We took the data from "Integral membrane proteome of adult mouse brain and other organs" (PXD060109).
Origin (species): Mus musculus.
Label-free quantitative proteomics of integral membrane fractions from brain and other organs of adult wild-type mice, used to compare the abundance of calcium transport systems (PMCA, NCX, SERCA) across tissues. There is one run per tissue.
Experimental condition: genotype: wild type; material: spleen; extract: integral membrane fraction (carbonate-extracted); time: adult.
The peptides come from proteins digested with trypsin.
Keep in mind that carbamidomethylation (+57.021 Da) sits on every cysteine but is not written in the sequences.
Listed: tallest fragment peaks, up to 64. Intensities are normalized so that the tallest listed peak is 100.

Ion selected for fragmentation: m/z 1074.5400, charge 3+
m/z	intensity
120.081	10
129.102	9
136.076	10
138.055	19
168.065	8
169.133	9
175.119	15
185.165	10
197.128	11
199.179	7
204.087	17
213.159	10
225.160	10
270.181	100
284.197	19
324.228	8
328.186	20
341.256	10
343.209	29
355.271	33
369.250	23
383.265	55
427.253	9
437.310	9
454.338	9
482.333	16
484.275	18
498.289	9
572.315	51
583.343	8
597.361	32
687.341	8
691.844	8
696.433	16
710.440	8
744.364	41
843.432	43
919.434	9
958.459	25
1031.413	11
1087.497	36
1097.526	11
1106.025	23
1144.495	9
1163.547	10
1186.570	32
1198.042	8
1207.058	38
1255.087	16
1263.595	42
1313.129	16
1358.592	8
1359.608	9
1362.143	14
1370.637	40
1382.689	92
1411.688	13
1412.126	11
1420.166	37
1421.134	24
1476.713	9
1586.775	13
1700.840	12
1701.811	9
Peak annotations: 175.119 -> y1 | 343.209 -> y3 | 572.315 -> y5 | 687.341 -> y6 | 744.364 -> y7 | 843.432 -> y8 | 958.459 -> y9 | 1087.497 -> y10 | 1186.570 -> y11 | 1382.689 -> y13 | 691.844 -> y13^2 | 1586.775 -> y15 | 1106.025 -> y21^2 | 1163.547 -> y22^2 | 1207.058 -> y23^2 | 1263.595 -> y24^2 | 1313.129 -> y25^2 | 1370.637 -> y26^2 | 1420.166 -> y27^2 | 1476.713 -> y28^2 | 270.181 -> b3 | 383.265 -> b4 | 482.333 -> b5 | 597.361 -> b6 | 696.433 -> b7 | 1198.042 -> y23-18^2 | 1255.087 -> y24-17^2 | 129.102 -> a2 | 355.271 -> a4 | 454.338 -> a5 | 169.133 -> int. PV-28 | 185.165 -> int. IV-28 | 197.128 -> int. PV | 213.159 -> int. IV | 284.197 -> int. GII | 328.186 -> int. IVD | 427.253 -> int. IVDV | 120.081 -> imm(F)
ID: VGIIVDVLSDTASNHNGFPVVEDVGDTQPAR, probability 99%
Mods: none
Formula: C139H221N39O49
Theoretical neutral mass: 3220.6000 Da
Protein match: H(+)/Cl(-) exchange transporter 7 (Clcn7, O70496)
Taxon: Mus musculus
Stretches of unproven order: V1-I3, T11-N16, G17-F18, P19-V20, T27-Q28, P29-A30